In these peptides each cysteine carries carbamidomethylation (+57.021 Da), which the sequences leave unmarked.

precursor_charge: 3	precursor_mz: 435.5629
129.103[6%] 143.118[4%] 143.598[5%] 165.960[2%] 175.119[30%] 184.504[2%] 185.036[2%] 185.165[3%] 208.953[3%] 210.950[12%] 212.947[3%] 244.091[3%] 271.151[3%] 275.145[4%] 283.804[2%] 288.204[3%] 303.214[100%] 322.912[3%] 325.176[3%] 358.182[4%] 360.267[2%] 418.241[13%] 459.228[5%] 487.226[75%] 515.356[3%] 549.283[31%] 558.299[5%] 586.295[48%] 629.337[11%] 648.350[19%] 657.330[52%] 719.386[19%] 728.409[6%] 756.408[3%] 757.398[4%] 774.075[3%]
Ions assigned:
175.119,y1 +R
303.214,y2 +K
418.241,y3 +D
549.283,y4 +M
275.145,y4^2
648.350,y5 +V
719.386,y6 +A
271.151,b2 +RN
358.182,b3 +S
487.226,b4 +E
586.295,b5 +V
657.330,b6 +A
756.408,b7 +V
143.598,y2-17^2
459.228,a4
558.299,a5
629.337,a6
728.409,a7
Best hit: RNSEVAVMDKR
How sure: near certain, 99%
Precursor mass error: +0.2 ppm | Bond coverage: 9 of 10 | Source protein: Apoptosis-stimulating of p53 protein 2 (TP53BP2, Q13625) | Position in protein: 294-304 | Taxon: Homo sapiens | Observed mass: 1303.667 Da | Order not shown by the fragments: R1-N2

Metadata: Sample origin: Homo sapiens. Enzymatic digestion was performed using trypsin. The fragments were produced by HCD.